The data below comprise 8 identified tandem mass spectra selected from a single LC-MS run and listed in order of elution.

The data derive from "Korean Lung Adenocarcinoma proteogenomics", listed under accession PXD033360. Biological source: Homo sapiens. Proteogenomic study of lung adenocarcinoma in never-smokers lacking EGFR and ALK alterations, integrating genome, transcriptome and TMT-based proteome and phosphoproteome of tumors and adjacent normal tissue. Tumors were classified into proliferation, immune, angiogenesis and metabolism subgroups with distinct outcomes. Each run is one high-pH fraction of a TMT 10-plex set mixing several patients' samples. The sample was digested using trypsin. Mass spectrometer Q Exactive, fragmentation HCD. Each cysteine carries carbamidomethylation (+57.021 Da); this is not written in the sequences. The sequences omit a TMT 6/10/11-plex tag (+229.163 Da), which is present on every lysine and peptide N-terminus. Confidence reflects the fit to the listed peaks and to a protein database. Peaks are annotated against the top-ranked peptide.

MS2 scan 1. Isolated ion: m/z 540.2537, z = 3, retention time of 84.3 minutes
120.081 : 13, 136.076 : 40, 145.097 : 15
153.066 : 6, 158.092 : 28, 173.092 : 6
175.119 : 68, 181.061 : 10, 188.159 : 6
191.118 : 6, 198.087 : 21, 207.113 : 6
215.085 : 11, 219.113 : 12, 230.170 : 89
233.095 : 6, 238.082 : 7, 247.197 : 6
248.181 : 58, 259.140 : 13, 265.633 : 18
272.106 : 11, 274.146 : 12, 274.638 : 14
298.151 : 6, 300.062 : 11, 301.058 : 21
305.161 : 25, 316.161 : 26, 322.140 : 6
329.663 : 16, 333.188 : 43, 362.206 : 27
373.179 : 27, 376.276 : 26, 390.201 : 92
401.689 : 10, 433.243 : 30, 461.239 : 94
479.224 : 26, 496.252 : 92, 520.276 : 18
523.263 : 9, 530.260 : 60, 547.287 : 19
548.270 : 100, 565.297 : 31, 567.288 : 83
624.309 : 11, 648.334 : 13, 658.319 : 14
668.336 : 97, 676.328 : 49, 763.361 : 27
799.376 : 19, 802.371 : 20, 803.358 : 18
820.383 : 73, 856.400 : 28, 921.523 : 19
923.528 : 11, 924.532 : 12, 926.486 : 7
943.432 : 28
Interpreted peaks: 175.119 [y1 +R], 333.188 [y3 +GT], 496.252 [y4 +Y], 567.288 [y5 +A], 668.336 [y6 +T], 799.376 [y7 +M], 856.400 [y8 +G], 943.432 [y9 +S], 390.201 [b1 +C], 461.239 [b2 +A], 548.270 [b3 +S], 676.328 [b4 +Q], 763.361 [b5 +S], 820.383 [b6 +G], 158.092 [y1-NH3], 259.140 [y2-NH3], 316.161 [y3-NH3], 479.224 [y4-NH3], 530.260 [b3-H2O], 658.319 [b4-H2O], 802.371 [b6-H2O], 803.358 [b6-NH3], 362.206 [a1], 433.243 [a2], 520.276 [a3], 648.334 [a4], 145.097 [int. TA-CO], 173.092 [int. TA], 215.085 [int. MT-H2O], 233.095 [int. MT], 322.140 [int. YGT], 136.076 [imm(Y)], 230.170 [cleaved tag]
Top candidate: CASQSGMTAYGTR
ID confidence: 99%
Calculated mass: 1617.7442 Da | Precursor mass error: -3.1 ppm

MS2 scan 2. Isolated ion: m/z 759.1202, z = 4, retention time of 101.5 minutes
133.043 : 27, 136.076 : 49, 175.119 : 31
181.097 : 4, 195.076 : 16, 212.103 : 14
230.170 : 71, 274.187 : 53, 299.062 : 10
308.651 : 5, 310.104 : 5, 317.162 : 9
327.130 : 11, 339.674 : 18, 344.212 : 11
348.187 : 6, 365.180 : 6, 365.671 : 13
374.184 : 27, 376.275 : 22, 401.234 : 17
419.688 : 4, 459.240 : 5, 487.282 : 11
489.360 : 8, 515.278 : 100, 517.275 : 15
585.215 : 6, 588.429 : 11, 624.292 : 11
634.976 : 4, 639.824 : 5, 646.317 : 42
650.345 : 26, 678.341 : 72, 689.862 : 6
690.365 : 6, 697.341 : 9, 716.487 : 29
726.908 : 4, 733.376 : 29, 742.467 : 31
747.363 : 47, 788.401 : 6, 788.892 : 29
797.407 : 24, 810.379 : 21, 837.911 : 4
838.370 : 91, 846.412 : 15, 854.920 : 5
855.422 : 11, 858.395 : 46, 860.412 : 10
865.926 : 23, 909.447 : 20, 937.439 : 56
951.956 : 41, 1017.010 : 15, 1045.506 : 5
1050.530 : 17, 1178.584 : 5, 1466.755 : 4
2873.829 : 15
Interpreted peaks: 175.119 [y1 +R], 274.187 [y2 +V], 517.275 [y4 +NE], 646.317 [y5 +E], 858.395 [y7 +PD], 689.862 [y9++ +YK], 733.376 [y10++ +S], 797.407 [y11++ +Q], 854.920 [y12++ +D], 344.212 [b1 +N], 401.234 [b2 +G], 515.278 [b3 +N], 678.341 [b4 +Y], 838.370 [b5 +C], 937.439 [b6 +V], 1050.530 [b7 +L], 1178.584 [b8 +Q], 788.401 [y11-H2O++], 788.892 [y11-NH3++], 846.412 [y12-NH3++], 487.282 [a3], 650.345 [a4], 810.379 [a5], 909.447 [a6], 585.215 [int. PDENE], 133.043 [imm(C(cam))], 136.076 [imm(Y)], 230.170 [cleaved tag], 690.365 [y9++ isotope]
Top candidate: NGNYCVLQM(ox)DQSYKPDENEVR
ID confidence: 99%
Calculated mass: 3032.4374 Da | Precursor mass error: +4.7 ppm

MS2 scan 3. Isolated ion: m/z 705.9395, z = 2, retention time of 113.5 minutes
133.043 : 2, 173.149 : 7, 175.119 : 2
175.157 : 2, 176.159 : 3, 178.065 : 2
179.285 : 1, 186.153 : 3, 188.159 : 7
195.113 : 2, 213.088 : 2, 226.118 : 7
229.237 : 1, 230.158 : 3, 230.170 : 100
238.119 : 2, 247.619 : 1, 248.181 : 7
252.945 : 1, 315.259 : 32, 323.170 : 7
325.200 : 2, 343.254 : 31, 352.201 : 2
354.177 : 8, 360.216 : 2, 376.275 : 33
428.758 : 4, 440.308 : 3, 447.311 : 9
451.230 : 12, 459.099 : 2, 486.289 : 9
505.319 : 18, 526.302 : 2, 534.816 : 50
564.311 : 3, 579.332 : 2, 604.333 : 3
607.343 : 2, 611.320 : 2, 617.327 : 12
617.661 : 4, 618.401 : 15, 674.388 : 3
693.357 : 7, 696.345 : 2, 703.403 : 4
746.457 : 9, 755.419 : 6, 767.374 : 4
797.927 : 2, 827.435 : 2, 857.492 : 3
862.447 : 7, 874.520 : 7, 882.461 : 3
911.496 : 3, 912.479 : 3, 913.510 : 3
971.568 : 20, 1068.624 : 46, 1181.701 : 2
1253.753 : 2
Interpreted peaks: 376.275 [y1 +K], 505.319 [y2 +E], 618.401 [y3 +I], 746.457 [y4 +Q], 874.520 [y5 +Q], 971.568 [y6 +P], 486.289 [y6++], 1068.624 [y7 +P], 534.816 [y7++], 343.254 [b1 +L], 440.308 [b2 +P], 857.492 [y5-NH3], 428.758 [y5-H2O++], 526.302 [y7-NH3++], 315.259 [a1], 195.113 [int. PP], 226.118 [int. PQ], 323.170 [int. PPQ], 354.177 [int. PQQ], 451.230 [int. PPQQ], 564.311 [int. PPQQI], 693.357 [int. PPQQIE], 230.170 [cleaved tag]
Top candidate: LPPQQIEK
ID confidence: 99%
Calculated mass: 1409.8648 Da | Precursor mass error: -0.2 ppm

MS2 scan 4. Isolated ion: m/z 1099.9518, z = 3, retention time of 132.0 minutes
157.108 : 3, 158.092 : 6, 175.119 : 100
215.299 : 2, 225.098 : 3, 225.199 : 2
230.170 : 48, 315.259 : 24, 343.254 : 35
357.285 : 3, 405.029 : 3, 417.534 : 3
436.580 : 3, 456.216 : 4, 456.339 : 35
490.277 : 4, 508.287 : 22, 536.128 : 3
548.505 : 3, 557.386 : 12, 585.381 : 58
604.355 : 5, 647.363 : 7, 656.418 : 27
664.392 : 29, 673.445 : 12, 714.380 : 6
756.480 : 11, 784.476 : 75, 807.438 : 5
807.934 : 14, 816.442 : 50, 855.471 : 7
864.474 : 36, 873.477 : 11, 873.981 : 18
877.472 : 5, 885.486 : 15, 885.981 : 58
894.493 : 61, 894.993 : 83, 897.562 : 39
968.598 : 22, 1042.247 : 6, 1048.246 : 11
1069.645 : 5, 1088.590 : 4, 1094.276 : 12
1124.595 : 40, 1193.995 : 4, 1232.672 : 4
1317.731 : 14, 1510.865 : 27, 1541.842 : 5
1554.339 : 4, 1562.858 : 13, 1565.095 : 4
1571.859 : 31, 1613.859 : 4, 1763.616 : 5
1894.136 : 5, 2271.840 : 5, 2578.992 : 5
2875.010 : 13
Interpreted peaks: 175.119 [y1 +R], 664.392 [y5], 894.493 [y15++], 343.254 [b1 +L], 456.339 [b2 +L], 585.381 [b3 +E], 656.418 [b4 +A], 784.476 [b5 +Q], 897.562 [b6 +I], 968.598 [b7 +A], 1069.645 [b8 +T], 1510.865 [b13], 1317.731 [b23++], 157.108 [y1-H2O], 158.092 [y1-NH3], 647.363 [y5-NH3], 885.486 [y15-H2O++], 885.981 [y15-NH3++], 315.259 [a1], 557.386 [a3], 756.480 [a5], 1094.276 [parent-NH3+++], 225.098 [int. HS], 490.277 [int. VAYR], 714.380 [int. PVHSHR], 230.170 [cleaved tag], 894.993 [y15++ isotope]
Top candidate: LLEAQIATGGVIDPVHSHRVPVDVAYRR
ID confidence: 90%
Calculated mass: 3296.8309 Da | Precursor mass error: +0.8 ppm

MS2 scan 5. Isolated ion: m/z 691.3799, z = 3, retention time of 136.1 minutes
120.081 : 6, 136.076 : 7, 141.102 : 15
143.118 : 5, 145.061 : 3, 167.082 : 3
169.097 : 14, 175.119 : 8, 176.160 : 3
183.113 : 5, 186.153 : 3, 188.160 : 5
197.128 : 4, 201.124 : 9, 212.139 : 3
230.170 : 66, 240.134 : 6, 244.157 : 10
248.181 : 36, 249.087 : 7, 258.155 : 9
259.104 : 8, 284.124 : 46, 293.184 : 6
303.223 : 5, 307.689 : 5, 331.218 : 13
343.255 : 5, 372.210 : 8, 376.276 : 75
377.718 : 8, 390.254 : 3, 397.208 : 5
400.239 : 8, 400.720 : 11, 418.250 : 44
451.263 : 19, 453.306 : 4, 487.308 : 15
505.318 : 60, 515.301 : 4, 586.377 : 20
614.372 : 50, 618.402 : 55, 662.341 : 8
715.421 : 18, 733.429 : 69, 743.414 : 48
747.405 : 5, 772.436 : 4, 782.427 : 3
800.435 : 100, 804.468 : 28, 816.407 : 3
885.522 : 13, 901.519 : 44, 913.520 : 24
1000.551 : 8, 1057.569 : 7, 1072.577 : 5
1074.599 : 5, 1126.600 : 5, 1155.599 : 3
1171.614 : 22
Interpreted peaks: 376.276 [y1 +K], 505.318 [y2 +E], 618.402 [y3 +L], 733.429 [y4 +D], 804.468 [y5 +A], 901.519 [y6 +P], 451.263 [y6++], 1072.577 [y8 +GN], 331.218 [b1 +T], 418.250 [b2 +S], 515.301 [b3 +P], 614.372 [b4 +V], 743.414 [b5 +E], 800.435 [b6 +G], 913.520 [b7 +L], 1000.551 [b8 +S], 1057.569 [b9 +G], 1171.614 [b10 +N], 244.157 [y2-H2O++], 715.421 [y4-H2O], 400.239 [b2-H2O], 782.427 [b6-H2O], 303.223 [a1], 390.254 [a2], 487.308 [a3], 586.377 [a4], 772.436 [a6], 885.522 [a7], 141.102 [int. PA-CO], 145.061 [int. SG], 169.097 [int. PA], 183.113 [int. LS-H2O], 197.128 [int. PV], 201.124 [int. LS], 259.104 [int. SGN], 284.124 [int. PAD], 397.208 [int. PADL], 230.170 [cleaved tag]
Top candidate: TSPVEGLSGNPADLEK
ID confidence: 99%
Calculated mass: 2071.1203 Da | Precursor mass error: -1.2 ppm

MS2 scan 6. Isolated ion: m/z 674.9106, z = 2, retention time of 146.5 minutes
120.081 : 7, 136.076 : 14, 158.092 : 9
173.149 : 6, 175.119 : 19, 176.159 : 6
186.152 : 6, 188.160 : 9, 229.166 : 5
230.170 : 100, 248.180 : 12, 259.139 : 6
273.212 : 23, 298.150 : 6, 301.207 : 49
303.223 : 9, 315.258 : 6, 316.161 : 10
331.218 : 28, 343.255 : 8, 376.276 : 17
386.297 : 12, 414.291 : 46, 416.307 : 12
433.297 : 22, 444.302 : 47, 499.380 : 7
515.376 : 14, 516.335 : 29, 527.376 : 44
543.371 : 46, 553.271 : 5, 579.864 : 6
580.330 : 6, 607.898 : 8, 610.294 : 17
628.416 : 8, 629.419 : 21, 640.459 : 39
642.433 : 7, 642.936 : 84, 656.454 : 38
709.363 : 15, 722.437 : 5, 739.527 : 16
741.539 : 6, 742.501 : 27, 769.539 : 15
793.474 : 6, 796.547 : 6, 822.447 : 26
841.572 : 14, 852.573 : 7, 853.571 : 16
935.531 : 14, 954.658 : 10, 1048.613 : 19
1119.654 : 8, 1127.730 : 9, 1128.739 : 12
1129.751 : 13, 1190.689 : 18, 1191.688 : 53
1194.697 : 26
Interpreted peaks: 175.119 [y1 +R], 553.271 [y5], 610.294 [y6 +G], 709.363 [y7 +V], 822.447 [y8 +L], 935.531 [y9 +I], 1048.613 [y10 +L], 301.207 [b1 +A], 414.291 [b2 +L], 527.376 [b3 +I], 640.459 [b4 +L], 739.527 [b5 +V], 796.547 [b6 +G], 853.571 [b7 +G], 158.092 [y1-NH3], 259.139 [y2-NH3], 316.161 [y3-NH3], 273.212 [a1], 386.297 [a2], 499.380 [a3], 136.076 [imm(Y)], 230.170 [cleaved tag]
Top candidate: ALILVGGYGTR
ID confidence: 99%
Calculated mass: 1347.8077 Da | Precursor mass error: -0.8 ppm
Another precursor seems to contribute: TLVLLM(ox)GK [z=2] - 376.276 [y1], 433.297 [y2], 444.302 [b2], 543.371 [b3], 580.330 [y3], 656.454 [b4], 769.539 [b5]

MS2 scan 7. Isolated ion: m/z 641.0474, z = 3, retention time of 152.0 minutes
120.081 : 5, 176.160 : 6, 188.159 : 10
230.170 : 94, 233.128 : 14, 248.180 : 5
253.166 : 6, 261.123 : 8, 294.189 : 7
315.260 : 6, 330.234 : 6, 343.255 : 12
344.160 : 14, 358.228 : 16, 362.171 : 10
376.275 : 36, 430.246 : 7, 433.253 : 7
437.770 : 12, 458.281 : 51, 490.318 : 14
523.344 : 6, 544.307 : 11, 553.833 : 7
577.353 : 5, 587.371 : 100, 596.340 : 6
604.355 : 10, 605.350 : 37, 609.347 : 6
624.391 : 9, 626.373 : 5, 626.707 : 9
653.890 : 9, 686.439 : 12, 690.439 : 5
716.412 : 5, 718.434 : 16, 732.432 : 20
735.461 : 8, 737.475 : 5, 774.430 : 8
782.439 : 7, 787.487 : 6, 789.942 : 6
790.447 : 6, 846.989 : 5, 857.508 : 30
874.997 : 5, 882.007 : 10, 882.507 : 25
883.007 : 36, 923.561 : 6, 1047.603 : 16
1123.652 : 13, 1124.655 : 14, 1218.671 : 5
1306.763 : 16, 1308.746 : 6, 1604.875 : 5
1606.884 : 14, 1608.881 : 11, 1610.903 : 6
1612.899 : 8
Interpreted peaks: 376.275 [y1 +K], 490.318 [y2 +N], 587.371 [y3 +P], 294.189 [y3++], 686.439 [y4 +V], 787.487 [y5 +T], 1047.603 [y7 +PY], 732.432 [y10++ +FLR], 789.942 [y11++ +D], 343.255 [b1 +L], 458.281 [b2 +D], 605.350 [b3 +F], 718.434 [b4 +L], 437.770 [b5++ +R], 716.412 [b10++], 857.508 [b5-NH3], 1218.671 [b8-NH3], 609.347 [b8-H2O++], 315.260 [a1], 577.353 [a3], 690.439 [a4], 233.128 [int. PY-CO], 261.123 [int. PY], 344.160 [int. PYT-H2O], 362.171 [int. PYT], 120.081 [imm(F)], 230.170 [cleaved tag], 790.447 [y11++ isotope]
Top candidate: LDFLRPYTVPNK
ID confidence: 99%
Calculated mass: 1920.1239 Da | Precursor mass error: -1.8 ppm

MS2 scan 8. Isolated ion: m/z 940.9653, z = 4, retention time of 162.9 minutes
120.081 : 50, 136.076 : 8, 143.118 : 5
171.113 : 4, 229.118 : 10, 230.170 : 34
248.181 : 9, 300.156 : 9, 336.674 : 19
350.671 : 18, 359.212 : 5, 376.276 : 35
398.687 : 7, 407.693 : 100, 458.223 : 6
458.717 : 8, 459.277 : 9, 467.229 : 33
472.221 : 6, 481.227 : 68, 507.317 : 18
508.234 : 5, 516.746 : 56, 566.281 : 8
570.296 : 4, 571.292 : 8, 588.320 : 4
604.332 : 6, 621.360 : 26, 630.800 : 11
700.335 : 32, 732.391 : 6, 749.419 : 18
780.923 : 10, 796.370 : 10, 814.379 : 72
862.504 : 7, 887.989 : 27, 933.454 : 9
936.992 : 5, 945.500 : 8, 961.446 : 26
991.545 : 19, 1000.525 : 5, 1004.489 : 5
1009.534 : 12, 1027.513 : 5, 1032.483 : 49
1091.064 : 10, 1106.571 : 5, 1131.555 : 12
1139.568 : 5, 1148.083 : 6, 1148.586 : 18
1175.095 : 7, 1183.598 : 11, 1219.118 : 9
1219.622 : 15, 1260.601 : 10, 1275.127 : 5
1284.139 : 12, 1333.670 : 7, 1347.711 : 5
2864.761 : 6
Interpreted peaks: 376.276 [y1 +K], 507.317 [y2 +M], 621.360 [y3 +N], 749.419 [y4 +Q], 862.504 [y5 +I], 991.545 [y6 +E], 1106.571 [y7 +D], 1347.711 [y9 +LQ], 780.923 [y11++ +GR], 887.989 [y13++ +TI], 945.500 [y14++ +D], 1009.534 [y15++ +Q], 1091.064 [y16++ +Y], 1148.083 [y17++ +N], 1183.598 [y18++ +A], 1219.118 [y19++ +A], 359.212 [b1 +E], 604.332 [y3-NH3], 732.391 [y4-NH3], 936.992 [y14-NH3++], 1000.525 [y15-H2O++], 1139.568 [y17-NH3++], 1175.095 [y18-NH3++], 1275.127 [y20-NH3++], 571.292 [b3-CH4SO], 700.335 [b4-CH4SO], 814.379 [b5-CH4SO], 961.446 [b6-CH4SO], 1032.483 [b7-CH4SO], 1131.555 [b8-CH4SO], 1260.601 [b9-CH4SO], 300.156 [int. AVE], 458.223 [int. QDTI], 120.081 [imm(F)], 136.076 [imm(Y)], 230.170 [cleaved tag], 1219.622 [y19++ isotope]
Top candidate: EM(ox)EENFAVEAANYQDTIGRLQDEIQNMK
ID confidence: 90%
Calculated mass: 3759.8126 Da | Precursor mass error: +5.2 ppm